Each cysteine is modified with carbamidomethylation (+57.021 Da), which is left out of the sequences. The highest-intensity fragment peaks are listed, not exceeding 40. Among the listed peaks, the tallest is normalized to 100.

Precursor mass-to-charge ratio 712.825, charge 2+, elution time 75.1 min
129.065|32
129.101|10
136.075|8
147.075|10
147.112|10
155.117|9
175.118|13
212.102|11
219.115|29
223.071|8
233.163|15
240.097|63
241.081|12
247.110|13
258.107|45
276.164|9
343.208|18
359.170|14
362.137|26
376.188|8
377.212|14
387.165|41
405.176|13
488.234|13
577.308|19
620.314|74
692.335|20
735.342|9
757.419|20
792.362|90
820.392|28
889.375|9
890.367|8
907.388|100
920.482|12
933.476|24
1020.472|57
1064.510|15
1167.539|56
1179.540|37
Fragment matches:
y2 +SR(+14.02): 276.164
y3 +T: 377.212
y5 +GW: 620.314
y6 +D: 735.342
y7 +G: 792.362
y8 +D: 907.388
y9 +L: 1020.472
y10 +F: 1167.539
b2 +EQ: 258.107
b3 +F: 405.176
y6-H2O++: 359.170
y8-H2O: 889.375
y8-NH3: 890.367
b2-H2O: 240.097
b2-NH3: 241.081
b3-H2O: 387.165
int. FLD: 376.188
Shortlist:
1. EQFLDGDGWTSR(+14.02): tentative
Observed mass: 1423.635 Da

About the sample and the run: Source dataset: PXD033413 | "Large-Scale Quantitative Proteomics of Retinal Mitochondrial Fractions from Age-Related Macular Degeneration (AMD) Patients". The specimen is from Homo sapiens. Conditions of this sample: material: retinal pigment epithelium, organelle-enriched fraction; clinical group: no AMD (Minnesota Grading System stage 1). The protease used was trypsin. The mass spectrometer was Orbitrap Fusion Lumos.